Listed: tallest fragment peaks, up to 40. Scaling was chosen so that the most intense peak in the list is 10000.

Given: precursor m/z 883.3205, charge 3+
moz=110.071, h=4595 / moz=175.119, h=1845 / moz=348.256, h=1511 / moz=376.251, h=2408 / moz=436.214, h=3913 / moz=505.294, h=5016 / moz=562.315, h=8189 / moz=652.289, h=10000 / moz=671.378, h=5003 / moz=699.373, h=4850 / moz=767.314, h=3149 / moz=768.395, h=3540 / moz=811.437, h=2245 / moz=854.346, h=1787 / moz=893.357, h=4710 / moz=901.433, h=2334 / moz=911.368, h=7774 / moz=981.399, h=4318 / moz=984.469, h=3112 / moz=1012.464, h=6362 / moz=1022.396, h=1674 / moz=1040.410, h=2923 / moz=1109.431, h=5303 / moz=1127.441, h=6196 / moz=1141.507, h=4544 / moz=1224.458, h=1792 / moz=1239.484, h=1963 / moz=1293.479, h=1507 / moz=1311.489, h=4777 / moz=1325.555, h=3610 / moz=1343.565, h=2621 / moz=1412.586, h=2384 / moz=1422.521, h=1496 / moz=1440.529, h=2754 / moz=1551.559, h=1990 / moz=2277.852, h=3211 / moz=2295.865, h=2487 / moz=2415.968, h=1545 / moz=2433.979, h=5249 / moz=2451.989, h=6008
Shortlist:
1. [+304.2071]-AEGHS[+79.9663]DEESDS[+79.9663]EGSDSESSSR	98%
Mods: a TMTpro tag on the N-terminus, phosphorylation on S5 and phosphorylation on S11; Formula: C88[13C]7H149N27[15N]2O55P2; Calculated monoisotopic mass: 2646.9405 Da; Precursor error: -0.3 ppm; Share of listed intensity explained: 71%; Bond coverage: 13 of 20; Source protein: Serine/threonine-protein kinase 26 (Stk26, Q99JT2); Protein positions: 296-316; Order not shown by the fragments: S5-D6, S9-S11, S16-E17
Ion assignments: H immonium (110.071) | y1 (175.119) | a1 (348.256) | b1 (376.251) | y4 (436.214) | b2 (505.294) | b3 (562.315) | y6 (652.289) | a4 (671.378) | b4 (699.373) | y7 (767.314) | b5-H3PO4 (768.395) | y8 (854.346) | y9-H2O (893.357) | y9 (911.368) | b6 (981.399) | b7-H3PO4 (1012.464) | y10-H2O (1022.396) | y10 (1040.410) | y11-H3PO4 (1109.431) | b8-H3PO4 (1141.507) | y12-H3PO4 (1224.458) | b8 (1239.484) | y13-H3PO4 (1311.489) | b10-H3PO4 (1343.565) | y14-H3PO4 (1440.529)

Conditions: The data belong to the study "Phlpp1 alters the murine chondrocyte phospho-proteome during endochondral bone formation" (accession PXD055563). The biological source of the sample is Mus musculus. Sample details: material: chondrocytes; extract: phosphopeptide enriched (Fe-NTA); fraction: 03. enzyme=trypsin. Source instrument: Orbitrap Fusion Lumos.